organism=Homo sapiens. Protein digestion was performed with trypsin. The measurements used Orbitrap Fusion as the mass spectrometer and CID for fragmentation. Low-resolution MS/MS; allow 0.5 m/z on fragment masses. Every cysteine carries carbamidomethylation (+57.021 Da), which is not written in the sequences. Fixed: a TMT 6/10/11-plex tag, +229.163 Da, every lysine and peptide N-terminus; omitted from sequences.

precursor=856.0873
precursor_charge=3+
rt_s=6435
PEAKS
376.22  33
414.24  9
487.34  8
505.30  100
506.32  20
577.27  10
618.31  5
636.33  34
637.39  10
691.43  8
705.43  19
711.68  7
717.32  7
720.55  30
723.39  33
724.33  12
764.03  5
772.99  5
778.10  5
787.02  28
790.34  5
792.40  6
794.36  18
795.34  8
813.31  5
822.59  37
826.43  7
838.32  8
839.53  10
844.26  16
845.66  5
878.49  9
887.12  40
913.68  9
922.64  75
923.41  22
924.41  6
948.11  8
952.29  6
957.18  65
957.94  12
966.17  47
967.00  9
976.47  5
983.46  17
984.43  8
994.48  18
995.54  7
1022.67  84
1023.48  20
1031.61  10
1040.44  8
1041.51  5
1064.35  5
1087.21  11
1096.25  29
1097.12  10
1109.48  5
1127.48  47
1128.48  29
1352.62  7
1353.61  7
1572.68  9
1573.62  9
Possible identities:
  LAYGGYEGSPQGYAEASMEK (firm)
Molecular formula: C108[13C]8H174N24[15N]2O37S | Calculated monoisotopic mass: 2565.2463 Da | Backbone bonds with an ion: 14 of 19 | Source protein: Tensin-2 (TNS2, Q63HR2) | Residues: 621-640 | Species: Homo sapiens | Measured neutral mass: 2565.240 Da | Order not fixed by the main ion series: L1-A2, Y6-E7, P10-Q11, G12-Y13
Annotation: 376.22 = y_1, 414.24 = b_2, 487.34 = y_2-H2O, 505.30 = y_2, 506.32 = y_2 isotope, 577.27 = b_3, 618.31 = y_3-H2O, 636.33 = y_3, 637.39 = y_3 isotope, 691.43 = b_5, 705.43 = b_12++ or y_4-H2O, 720.55 = y_11++, 723.39 = y_4, 724.33 = y_4 isotope, 764.03 = y_12++, 787.02 = b_13++, 792.40 = y_13++, 794.36 = y_5, 795.34 = y_5 isotope, 813.31 = b_14-H2O++, 822.59 = b_14++, 826.43 = a_6, 887.12 = b_15++, 913.68 = b_16-H2O++, 922.64 = b_16++, 923.41 = y_6, 924.41 = y_6 isotope, 957.18 = b_17-H2O++, 966.17 = b_17++, 976.47 = y_7-H2O, 983.46 = b_7, 984.43 = b_7 isotope, 994.48 = y_7, 1022.67 = b_18-H2O++, 1031.61 = b_18++, 1040.44 = b_8, 1041.51 = b_8 isotope, 1087.21 = b_19-H2O++, 1096.25 = b_19++, 1109.48 = b_9-H2O, 1127.48 = b_9, 1128.48 = b_9 isotope, 1352.62 = b_11, 1353.61 = b_11 isotope, 1572.68 = b_13, 1573.62 = b_13 isotope